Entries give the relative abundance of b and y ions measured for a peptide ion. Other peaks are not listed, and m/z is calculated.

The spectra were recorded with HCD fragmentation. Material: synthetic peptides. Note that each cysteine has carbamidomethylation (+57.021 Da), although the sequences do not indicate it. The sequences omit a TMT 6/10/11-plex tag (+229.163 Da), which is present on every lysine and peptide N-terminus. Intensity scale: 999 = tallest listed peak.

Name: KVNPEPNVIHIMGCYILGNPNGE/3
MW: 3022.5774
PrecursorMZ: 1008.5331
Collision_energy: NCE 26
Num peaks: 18
416.178 999 y4
513.821 130 b5^2+
530.221 120 y5
587.242 170 y6
668.903 60 b8^2+
700.326 100 y7
725.445 140 b9^2+
793.975 160 b10^2+
800.539 60 b3
850.517 150 b11^2+
916.037 100 b12^2+
976.473 110 y9
1026.635 90 b5
1106.095 170 b15^2+
1162.637 470 b16^2+
1219.179 509 b17^2+
1247.689 150 b18^2+
1304.711 839 b19^2+

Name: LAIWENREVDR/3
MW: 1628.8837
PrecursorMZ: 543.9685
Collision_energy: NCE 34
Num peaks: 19
175.119 839 y1
290.146 30 y2
337.683 30 y5^2+
343.254 90 b1
389.214 100 y3
394.704 999 y6^2+
414.291 280 b2
459.225 20 y7^2+
518.257 140 y4
527.375 529 b3
552.265 30 y8^2+
556.824 90 b7^2+
608.807 50 y9^2+
621.346 140 b8^2+
644.326 140 y10^2+
670.880 70 b9^2+
713.455 180 b4
728.393 999 b10^2+
842.497 240 b5

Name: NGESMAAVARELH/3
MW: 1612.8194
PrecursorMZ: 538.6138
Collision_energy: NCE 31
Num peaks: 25
156.077 999 y1
269.161 180 y2
313.174 30 y5^2+
344.213 20 b1
362.709 140 y6^2+
398.227 160 y7^2+
401.235 30 b2
433.746 150 y8^2+
499.266 30 y9^2+
530.277 220 b3
542.782 50 y10^2+
554.305 80 y4
608.819 60 b10^2+
617.309 649 b4
625.342 460 y5
673.340 579 b11^2+
724.410 370 y6
729.882 839 b12^2+
748.350 440 b5
795.447 390 y7
819.387 230 b6
866.484 250 y8
890.424 220 b7
997.525 20 y9
1084.557 10 y10

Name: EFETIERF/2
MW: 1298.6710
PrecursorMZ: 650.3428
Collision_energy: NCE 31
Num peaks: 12
166.086 447 y1
322.187 421 y2
359.213 315 b1
506.281 184 b2
567.803 946 b7^2+
635.324 605 b3
665.362 447 y5
736.371 999 b4
794.404 237 y6
849.456 736 b5
941.473 579 y7
978.498 920 b6

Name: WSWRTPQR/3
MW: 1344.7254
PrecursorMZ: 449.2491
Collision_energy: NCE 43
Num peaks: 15
175.119 999 y1
200.619 130 y3^2+
303.178 140 y2
329.193 20 y5^2+
400.230 719 y3
416.250 450 b1
422.233 70 y6^2+
423.235 330 b4^2+
465.749 100 y7^2+
473.758 90 b5^2+
501.278 320 y4
503.282 569 b2
522.285 10 b6^2+
586.314 70 b7^2+
689.361 120 b3

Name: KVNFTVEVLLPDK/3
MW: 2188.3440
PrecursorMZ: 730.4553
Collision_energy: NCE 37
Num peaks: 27
294.681 90 y3^2+
351.223 10 y4^2+
376.276 340 y1
400.773 60 b3^2+
474.308 60 b4^2+
491.303 80 y2
524.831 250 b5^2+
571.355 50 y8^2+
574.366 200 b6^2+
587.428 10 b1
588.355 629 y3
638.887 999 b7^2+
686.497 20 b2
688.421 500 b8^2+
701.440 160 y4
744.963 130 b9^2+
800.539 10 b3
801.505 20 b10^2+
814.524 80 y5
913.592 40 y6
947.608 20 b4
1042.635 30 y7
1048.656 30 b5
1147.724 20 b6
1276.767 60 b7
1375.835 40 b8
1488.919 20 b9

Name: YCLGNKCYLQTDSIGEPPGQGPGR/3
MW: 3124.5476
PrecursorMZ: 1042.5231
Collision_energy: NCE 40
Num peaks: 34
175.119 130 y1
329.193 70 y3
334.677 30 y7^2+
383.204 50 y8^2+
386.215 90 y4
393.234 170 b1
514.273 30 y5
553.264 190 b2
571.295 110 y6
597.839 80 b6^2+
666.348 80 b3
668.347 160 y7
677.854 160 b7^2+
723.370 70 b4
748.360 330 y15^2+
759.386 150 b8^2+
765.400 999 y8
815.928 140 b9^2+
837.413 80 b5
879.957 90 b10^2+
894.443 40 y9
930.481 30 b11^2+
951.464 210 y10
987.995 170 b12^2+
1031.510 70 b13^2+
1064.548 70 y11
1116.563 30 b15^2+
1151.580 310 y12
1194.671 20 b6
1230.611 30 y21^2+
1266.607 60 y13
1354.701 40 b7
1367.655 90 y14
1495.714 30 y15

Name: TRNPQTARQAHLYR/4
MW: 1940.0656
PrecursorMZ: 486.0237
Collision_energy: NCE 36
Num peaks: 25
175.119 999 y1
244.163 500 b2^2+
294.666 182 y4^2+
301.185 409 b3^2+
338.182 227 y2
385.558 182 b8^3+
428.244 91 b9^3+
447.578 409 y11^3+
451.266 409 y3
464.264 227 b6^2+
485.592 91 y12^3+
497.609 908 b11^3+
499.783 182 b7^2+
507.783 136 y8^2+
535.304 454 b12^3+
558.307 726 y9^2+
577.833 227 b8^2+
588.325 318 y4
589.659 590 b13^3+
622.336 227 y10^2+
659.362 272 y5
670.863 863 y11^2+
727.884 318 y12^2+
745.911 182 b11^2+
787.421 227 y6

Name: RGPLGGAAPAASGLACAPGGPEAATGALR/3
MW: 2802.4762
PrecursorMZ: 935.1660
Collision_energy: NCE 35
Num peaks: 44
175.119 50 y1
386.271 20 b1
416.262 30 y4
419.758 30 b7^2+
443.243 30 y9^2+
455.277 90 b8^2+
503.803 60 b9^2+
517.309 50 y5
539.322 160 b10^2+
548.791 220 y12^2+
574.841 150 b11^2+
584.309 40 y13^2+
588.346 70 y6
618.357 150 b12^2+
646.867 569 b13^2+
653.430 10 b4
659.383 120 y7
703.409 390 b14^2+
738.928 330 b15^2+
788.426 40 y8
818.943 230 b16^2+
838.510 30 b7
854.462 90 b17^2+
885.479 130 y9
909.547 150 b8
931.499 20 b19^2+
942.500 100 y10
960.010 10 b20^2+
999.522 210 y11
1077.637 40 b10
1096.575 999 y12
1148.674 50 b11
1167.612 200 y13
1235.706 30 b12
1292.727 110 b13
1327.642 190 y14
1398.679 130 y15
1405.811 30 b14
1476.848 50 b15
1511.763 10 y16
1568.785 20 y17
1636.879 10 b16
1655.817 20 y18
1707.916 30 b17

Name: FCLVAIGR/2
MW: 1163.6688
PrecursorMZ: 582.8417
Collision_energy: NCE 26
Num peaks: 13
175.119 739 y1
232.140 110 y2
377.239 500 b1
416.262 120 y4
515.330 240 y5
537.269 130 b2
628.414 110 y6
650.353 330 b3
749.422 609 b4
788.445 490 y7
820.459 999 b5
933.543 749 b6
990.564 509 b7

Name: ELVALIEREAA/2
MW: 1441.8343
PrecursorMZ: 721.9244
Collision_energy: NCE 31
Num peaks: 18
161.092 90 y2
359.213 999 b1
446.236 649 y4
472.297 789 b2
571.365 739 b3
575.278 180 y5
577.361 799 b8^2+
641.882 609 b9^2+
642.402 939 b4
677.401 739 b10^2+
688.362 140 y6
755.486 819 b5
801.446 270 y7
868.570 519 b6
872.484 559 y8
971.552 470 y9
997.613 440 b7
1084.636 440 y10

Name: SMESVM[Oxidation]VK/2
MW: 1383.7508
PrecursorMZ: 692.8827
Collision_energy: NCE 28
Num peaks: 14
317.202 529 b1
376.276 999 y1
448.243 370 b2
475.344 350 y2
577.285 699 b3
622.380 270 y3
664.317 370 b4
721.448 140 y4
763.386 400 b5
808.480 310 y5
910.421 180 b6
937.523 120 y6
1009.490 170 b7
1068.563 120 y7